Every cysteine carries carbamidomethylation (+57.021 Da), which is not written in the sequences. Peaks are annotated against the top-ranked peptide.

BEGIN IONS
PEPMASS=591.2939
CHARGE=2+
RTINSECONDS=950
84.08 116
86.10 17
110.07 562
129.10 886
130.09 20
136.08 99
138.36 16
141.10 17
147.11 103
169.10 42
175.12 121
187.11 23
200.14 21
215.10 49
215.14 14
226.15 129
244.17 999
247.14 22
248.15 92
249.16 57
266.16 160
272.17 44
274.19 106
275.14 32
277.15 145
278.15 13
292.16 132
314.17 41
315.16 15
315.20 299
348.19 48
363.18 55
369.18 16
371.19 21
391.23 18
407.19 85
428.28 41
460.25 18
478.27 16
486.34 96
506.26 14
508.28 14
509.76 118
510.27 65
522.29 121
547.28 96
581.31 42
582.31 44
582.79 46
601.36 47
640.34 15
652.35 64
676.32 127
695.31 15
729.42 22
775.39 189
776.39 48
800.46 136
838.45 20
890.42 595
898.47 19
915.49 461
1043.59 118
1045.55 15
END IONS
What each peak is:
175.12,y1+ +R
274.19,y2+ +V
460.25,y4+ +GE
547.28,y5+ +S
676.32,y6+ +E
775.39,y7+ +V
890.42,y8+ +D
509.76,y9++ +K
292.16,b2+ +YK
407.19,b3+ +D
506.26,b4+ +V
275.14,b2-NH3+
478.27,a4+
84.08,immonium K-NH3
136.08,immonium Y
Candidates:
1. YKDVESGEVR (confidence 99%)
Mods: none; Molecular formula: C50H80N14O19; Calculated monoisotopic mass: 1180.5724 Da; Precursor error: +0.7 ppm; Matched intensity: 26%; Bond coverage: 8 of 9; Precursor neutral mass: 1180.573 Da; Order taken from the database: G7-E8
Likely co-fragmented peptide: HKDAQDVIVR (2+, m/z 590.83): b2+ 266.16, y4+ 486.34, y5+ 601.36, b6+ 695.31, y6+ 729.42, y7+ 800.46, y8+ 915.49, y9+ 1043.59

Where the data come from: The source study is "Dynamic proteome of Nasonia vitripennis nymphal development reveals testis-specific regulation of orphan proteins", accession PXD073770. The sample material stems from Nasonia vitripennis. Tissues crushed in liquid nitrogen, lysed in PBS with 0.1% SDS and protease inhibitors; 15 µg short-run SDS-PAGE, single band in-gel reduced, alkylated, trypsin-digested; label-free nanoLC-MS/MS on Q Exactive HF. Digest: trypsin. Note that the instrument was Q Exactive HF.